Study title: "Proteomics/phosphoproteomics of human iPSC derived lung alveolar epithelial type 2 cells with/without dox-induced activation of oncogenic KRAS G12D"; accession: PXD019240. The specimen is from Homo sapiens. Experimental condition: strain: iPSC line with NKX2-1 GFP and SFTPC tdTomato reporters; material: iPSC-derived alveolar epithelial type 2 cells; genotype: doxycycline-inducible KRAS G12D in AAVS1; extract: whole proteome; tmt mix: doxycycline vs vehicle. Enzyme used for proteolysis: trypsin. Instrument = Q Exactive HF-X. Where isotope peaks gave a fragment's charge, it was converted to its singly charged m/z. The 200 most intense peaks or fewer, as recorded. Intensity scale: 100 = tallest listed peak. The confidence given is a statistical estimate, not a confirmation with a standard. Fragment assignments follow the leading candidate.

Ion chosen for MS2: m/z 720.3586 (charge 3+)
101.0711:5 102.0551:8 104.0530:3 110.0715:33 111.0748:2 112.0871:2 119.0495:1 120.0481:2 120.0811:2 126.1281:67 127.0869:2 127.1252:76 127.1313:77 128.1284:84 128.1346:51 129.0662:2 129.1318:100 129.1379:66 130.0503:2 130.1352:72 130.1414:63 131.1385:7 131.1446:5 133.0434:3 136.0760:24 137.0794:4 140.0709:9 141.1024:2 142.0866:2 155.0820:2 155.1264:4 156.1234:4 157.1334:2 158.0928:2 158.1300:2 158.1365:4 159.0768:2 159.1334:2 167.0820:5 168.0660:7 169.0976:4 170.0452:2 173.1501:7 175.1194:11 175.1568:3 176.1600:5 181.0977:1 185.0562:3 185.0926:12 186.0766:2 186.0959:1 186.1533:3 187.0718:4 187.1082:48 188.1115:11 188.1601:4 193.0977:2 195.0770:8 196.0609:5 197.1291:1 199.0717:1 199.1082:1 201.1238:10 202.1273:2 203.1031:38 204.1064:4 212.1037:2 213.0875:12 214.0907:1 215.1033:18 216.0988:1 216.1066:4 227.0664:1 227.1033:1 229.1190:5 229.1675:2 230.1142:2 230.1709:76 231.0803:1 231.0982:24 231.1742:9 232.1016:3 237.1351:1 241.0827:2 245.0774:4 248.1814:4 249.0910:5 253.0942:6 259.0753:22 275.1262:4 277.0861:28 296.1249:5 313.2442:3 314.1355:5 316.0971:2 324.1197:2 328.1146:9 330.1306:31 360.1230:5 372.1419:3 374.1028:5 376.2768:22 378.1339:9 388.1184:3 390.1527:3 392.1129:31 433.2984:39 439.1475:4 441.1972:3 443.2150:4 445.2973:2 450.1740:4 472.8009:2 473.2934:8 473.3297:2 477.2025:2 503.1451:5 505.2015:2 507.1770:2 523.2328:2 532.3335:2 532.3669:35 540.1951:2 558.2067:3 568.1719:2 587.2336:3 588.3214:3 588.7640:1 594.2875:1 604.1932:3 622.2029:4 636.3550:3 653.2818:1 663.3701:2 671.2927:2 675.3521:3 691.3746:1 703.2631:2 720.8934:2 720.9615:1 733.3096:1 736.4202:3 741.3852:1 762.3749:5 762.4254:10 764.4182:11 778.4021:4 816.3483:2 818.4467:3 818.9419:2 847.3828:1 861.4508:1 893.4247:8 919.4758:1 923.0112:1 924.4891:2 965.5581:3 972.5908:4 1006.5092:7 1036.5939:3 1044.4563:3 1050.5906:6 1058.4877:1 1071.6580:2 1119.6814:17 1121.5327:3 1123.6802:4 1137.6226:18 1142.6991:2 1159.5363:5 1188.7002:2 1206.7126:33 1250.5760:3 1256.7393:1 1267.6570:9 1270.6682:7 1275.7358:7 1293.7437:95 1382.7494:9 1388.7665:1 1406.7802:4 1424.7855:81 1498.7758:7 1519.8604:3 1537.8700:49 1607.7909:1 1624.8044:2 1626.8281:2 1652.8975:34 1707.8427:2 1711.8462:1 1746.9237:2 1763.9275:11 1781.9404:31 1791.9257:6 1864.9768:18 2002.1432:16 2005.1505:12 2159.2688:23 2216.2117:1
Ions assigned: 376.2768 y1, 433.2984 y2, 532.3669 y3, 762.4254 y5, 1119.6814 y6, 1206.7126 y7, 1293.7437 y8, 1424.7855 y9, 1537.8700 y10, 1652.8975 y11, 1781.9404 y12, 231.0982 b2, 378.1339 b3, 507.1770 b4, 622.2029 b5, 1188.7002 y7-H2O, 1275.7358 y8-H2O, 1406.7802 y9-H2O, 1519.8604 y10-H2O, 818.4467 y11-NH3++, 1763.9275 y12-H2O, 1864.9768 y13-CH4SO, 213.0875 b2-H2O, 314.1355 b3-CH4SO, 360.1230 b3-H2O, 558.2067 b5-CH4SO, 604.1932 b5-H2O, 671.2927 b6-CH4SO, 203.1031 a2, 187.1082 internal DV-CO, 201.1238 internal DL-CO, 215.1033 internal DV, 227.0664 internal ED-H2O, 229.1190 internal DL, 245.0774 internal ED, 249.0910 internal EM[Oxidation]-CO, 259.0753 internal EM[Oxidation]-H2O, 277.0861 internal EM[Oxidation], 330.1306 internal DDV, 374.1028 internal M[Oxidation]ED-H2O, 392.1129 internal M[Oxidation]ED, 445.2973 internal SK[TMT6plex], 473.2934 internal K[TMT6plex]D, 505.2015 internal M[Oxidation]EDL, 532.3335 internal SSK[TMT6plex], 588.3214 internal K[TMT6plex]DD, 663.3701 internal MSSK[TMT6plex], 675.3521 internal SK[TMT6plex]DD, 102.0551 imm. E, 104.0530 imm. M, 230.1709 whole tag, 126.1281 reporter, 127.1252 reporter, 127.1313 reporter, 128.1284 reporter, 128.1346 reporter, 129.1318 reporter, 129.1379 reporter, 130.1352 reporter, 130.1414 reporter, 131.1385 reporter, 131.1446 reporter, 188.1115 internal DV-CO M+1, 202.1273 internal DL-CO M+1, 204.1064 a2 M+1, 214.0907 b2-H2O M+1, 216.1066 internal DV M+1, 231.1742 whole tag M+1, 232.1016 b2 M+1, 818.9419 y11-NH3++ M+1
Rank 1: TEM[Oxidation]EDLMSSK[TMT6plex]DDVGK[TMT6plex]
Conf.: confident
Modified residues: oxidation on M3, a TMT 6/10/11-plex tag on K10 and a TMT 6/10/11-plex tag on K15
Share of listed intensity explained: 75%
Bonds covered: 12 of 14
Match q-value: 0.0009
Taxon: Homo sapiens
Observed mass: 2158.054 Da